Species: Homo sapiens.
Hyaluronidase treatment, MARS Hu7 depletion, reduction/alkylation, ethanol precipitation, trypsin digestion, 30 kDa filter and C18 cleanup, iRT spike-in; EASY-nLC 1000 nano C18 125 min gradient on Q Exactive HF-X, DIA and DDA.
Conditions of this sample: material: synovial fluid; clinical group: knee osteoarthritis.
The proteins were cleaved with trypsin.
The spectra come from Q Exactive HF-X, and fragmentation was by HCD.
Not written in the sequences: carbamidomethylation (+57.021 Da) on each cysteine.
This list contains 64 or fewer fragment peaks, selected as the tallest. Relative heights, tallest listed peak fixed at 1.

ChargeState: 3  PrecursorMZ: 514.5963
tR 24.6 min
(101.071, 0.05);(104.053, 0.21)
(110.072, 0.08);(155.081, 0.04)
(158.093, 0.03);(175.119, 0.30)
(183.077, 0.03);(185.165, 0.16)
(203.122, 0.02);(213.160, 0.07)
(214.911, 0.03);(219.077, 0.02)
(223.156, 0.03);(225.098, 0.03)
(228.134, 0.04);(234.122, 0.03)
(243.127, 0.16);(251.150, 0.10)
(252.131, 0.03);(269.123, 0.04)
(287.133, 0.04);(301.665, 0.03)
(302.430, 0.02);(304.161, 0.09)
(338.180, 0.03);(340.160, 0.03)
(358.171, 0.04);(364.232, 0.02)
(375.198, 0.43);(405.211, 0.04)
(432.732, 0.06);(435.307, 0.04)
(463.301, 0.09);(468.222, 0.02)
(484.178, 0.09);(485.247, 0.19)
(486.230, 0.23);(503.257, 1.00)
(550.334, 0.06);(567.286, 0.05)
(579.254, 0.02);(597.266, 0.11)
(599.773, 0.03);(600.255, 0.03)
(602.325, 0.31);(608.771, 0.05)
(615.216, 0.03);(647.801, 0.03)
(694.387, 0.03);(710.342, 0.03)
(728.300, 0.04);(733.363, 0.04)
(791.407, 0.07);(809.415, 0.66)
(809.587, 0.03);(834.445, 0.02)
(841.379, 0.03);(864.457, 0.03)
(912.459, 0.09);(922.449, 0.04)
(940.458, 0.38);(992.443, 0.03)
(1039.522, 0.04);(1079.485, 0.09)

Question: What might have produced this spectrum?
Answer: VILHSGSDMVQAER, 0.99

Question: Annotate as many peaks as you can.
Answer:
101.071 imm(Q)
104.053 imm(M)
110.072 imm(H)
158.093 y1-NH3
175.119 y1
185.165 a2
213.160 b2
223.156 int LH-CO
225.098 int HS
228.134 int VQ
243.127 y4-H2O²⁺
251.150 int LH
252.131 y4²⁺
287.133 y2-NH3
301.665 y5²⁺
304.161 y2
338.180 int LHS
358.171 y3-NH3
364.232 int ILH
375.198 y3
405.211 b8²⁺
435.307 a4
463.301 b4
485.247 y4-H2O
486.230 y4-NH3
503.257 y4
550.334 b5
599.773 y11-H2O²⁺
600.255 y11-NH3²⁺
602.325 y5
608.771 y11²⁺
694.387 b7
733.363 y6
791.407 b8-H2O
809.415 b8
912.459 a9
922.449 b9-H2O
940.458 b9
992.443 y9
1039.522 b10
1079.485 y10

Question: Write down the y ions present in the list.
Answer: y1, y2, y3, y4, y5, y6, y9, y10 and y11.

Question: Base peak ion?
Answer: The peak at m/z 503.257 is the ion y4, which here means the last 4 residues (QAER), charge 1+.